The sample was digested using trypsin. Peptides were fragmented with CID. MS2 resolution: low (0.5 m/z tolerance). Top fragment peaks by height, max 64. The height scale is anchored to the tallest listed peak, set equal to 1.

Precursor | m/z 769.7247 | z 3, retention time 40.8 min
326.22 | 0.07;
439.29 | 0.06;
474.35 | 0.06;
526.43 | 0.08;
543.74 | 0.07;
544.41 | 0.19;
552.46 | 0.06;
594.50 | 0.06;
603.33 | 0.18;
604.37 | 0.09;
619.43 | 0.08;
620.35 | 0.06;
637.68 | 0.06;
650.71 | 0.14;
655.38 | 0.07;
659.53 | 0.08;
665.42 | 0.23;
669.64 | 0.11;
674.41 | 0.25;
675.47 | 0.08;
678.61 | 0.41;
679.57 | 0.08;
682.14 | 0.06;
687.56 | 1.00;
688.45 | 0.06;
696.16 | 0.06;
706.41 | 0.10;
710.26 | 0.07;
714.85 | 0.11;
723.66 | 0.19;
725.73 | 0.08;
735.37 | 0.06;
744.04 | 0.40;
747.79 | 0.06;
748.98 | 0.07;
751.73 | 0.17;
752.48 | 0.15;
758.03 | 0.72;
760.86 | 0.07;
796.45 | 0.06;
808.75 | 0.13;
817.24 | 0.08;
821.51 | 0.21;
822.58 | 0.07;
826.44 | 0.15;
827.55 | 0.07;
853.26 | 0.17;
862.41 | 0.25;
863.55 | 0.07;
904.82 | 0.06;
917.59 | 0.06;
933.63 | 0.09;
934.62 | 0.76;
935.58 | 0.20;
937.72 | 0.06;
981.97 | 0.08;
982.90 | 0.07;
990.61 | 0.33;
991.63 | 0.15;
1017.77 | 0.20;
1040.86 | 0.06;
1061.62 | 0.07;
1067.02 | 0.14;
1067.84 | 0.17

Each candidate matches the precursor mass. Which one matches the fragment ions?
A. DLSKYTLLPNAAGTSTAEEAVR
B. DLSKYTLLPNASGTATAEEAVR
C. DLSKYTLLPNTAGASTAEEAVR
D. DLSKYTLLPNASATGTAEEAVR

C fits best. Count the b and y ions that match: 15 for A, 13 for B, 19 for C and 14 for D.

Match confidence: 99%
Annotated peaks: 687.56 (y14(2+)), 934.62 (b8), 758.03 (b15-H2O(2+)), 744.04 (y15(2+)), 990.61 (y10), 862.41 (y8), 674.41 (y6), 821.51 (b7), 935.58 (b8 M+1), 1017.77 (b20(2+)), 723.66 (b14(2+)), 603.33 (y5), 853.26 (b17(2+)), 991.63 (y10 M+1), 1067.02 (b21(2+)), 933.63 (y9), 604.37 (y5 M+1), 981.97 (b19(2+)), 659.53 (b12(2+)), 675.47 (y6 M+1), 863.55 (y8 M+1), 822.58 (b7 M+1), 1061.62 (y11), 474.35 (y4)